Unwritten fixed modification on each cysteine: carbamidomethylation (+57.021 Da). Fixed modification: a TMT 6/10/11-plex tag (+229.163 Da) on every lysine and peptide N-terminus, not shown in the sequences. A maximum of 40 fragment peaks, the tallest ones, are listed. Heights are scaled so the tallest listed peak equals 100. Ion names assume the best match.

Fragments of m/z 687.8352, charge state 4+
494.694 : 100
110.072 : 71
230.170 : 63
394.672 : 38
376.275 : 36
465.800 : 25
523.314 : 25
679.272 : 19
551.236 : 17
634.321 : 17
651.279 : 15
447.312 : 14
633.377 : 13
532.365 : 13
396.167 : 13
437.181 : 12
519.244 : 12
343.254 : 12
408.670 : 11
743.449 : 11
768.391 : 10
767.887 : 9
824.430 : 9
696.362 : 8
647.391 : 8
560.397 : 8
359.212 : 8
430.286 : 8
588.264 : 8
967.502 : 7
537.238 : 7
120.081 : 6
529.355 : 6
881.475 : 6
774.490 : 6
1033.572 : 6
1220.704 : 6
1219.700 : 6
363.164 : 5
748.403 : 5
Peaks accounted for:
376.275	y_1
447.312	y_2
560.397	y_3
774.490	y_5
465.800	y_6^2+
523.314	y_7^2+
696.362	y_10^2+
767.887	y_11^2+
824.430	y_12^2+
359.212	b_1
519.244	b_2
679.272	b_3
408.670	b_4^2+
437.181	b_5^2+
494.694	b_6^2+
551.236	b_7^2+
430.286	y_2-NH3
651.279	a_3
110.072	imm. H
230.170	cleaved tag
768.391	y_11^2+ 13C
Peptide call: ECCHGDLLE(me)CADDRAE(me)LAK, probable
Modified residues: methylation on E9 and methylation on E16 | Elemental formula: C107[13C]8H188N30[15N]2O39S3 | Precursor error: +1.2 ppm | Matched intensity: 72% | Source protein: Albumin (Alb, P07724) | Protein positions: 268-286 | Protein's organism: Mus musculus | Residues whose order the peaks leave open: C10-D12, A15-E16

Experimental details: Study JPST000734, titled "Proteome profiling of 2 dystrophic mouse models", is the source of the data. The sample was taken from Mus musculus. Sample conditions: strain: C57BL/6 background; material: tibialis anterior muscle; health: mixed: healthy and Duchenne muscular dystrophy models; multiplexed genotypes: wild type, mdx, mdx52 (3 mice each); fraction: IEF fraction 50. Digestion protease: trypsin. Peptides were fragmented with HCD and the spectra were recorded on Q Exactive.